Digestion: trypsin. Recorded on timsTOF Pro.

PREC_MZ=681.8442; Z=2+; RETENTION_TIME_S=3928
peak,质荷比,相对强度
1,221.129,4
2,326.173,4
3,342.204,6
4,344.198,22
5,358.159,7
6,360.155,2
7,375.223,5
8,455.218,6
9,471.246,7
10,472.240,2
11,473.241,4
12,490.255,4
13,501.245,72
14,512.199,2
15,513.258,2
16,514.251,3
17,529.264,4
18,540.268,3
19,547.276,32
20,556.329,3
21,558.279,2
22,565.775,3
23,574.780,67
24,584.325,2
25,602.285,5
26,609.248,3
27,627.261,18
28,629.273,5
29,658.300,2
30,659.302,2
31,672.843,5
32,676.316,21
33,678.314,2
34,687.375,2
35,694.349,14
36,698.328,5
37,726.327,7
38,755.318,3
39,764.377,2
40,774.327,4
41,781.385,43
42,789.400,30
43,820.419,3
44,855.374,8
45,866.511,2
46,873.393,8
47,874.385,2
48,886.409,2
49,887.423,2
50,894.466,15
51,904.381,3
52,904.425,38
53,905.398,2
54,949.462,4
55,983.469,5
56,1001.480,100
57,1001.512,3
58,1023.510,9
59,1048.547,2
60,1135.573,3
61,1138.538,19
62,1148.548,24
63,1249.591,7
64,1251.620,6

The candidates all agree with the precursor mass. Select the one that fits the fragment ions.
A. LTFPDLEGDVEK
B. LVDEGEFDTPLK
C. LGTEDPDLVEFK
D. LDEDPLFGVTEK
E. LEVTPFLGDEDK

Choose A, LTFPDLEGDVEK. The matched b and y ions number 12 for A, 3 for B, 1 for C, 3 for D and 4 for E.

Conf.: 0.99
Assignments:
mz,ion
375.223,y3 +VEK
490.255,y4 +D
547.276,y5 +G
676.316,y6 +E
789.400,y7 +L
904.425,y8 +D
1001.480,y9 +P
501.245,y9^2
1148.548,y10 +F
574.780,y10^2
1249.591,y11 +T
687.375,b6
472.240,y4-H2O
529.264,y5-H2O
658.300,y6-H2O
886.409,y8-H2O
983.469,y9-H2O
565.775,y10-H2O^2
344.198,b3-H2O
672.843,precursor-H2O^2
326.173,int PDL
358.159,int DLE
360.155,int FPD
455.218,int PDLE
473.241,int FPDL
627.261,int PDLEGD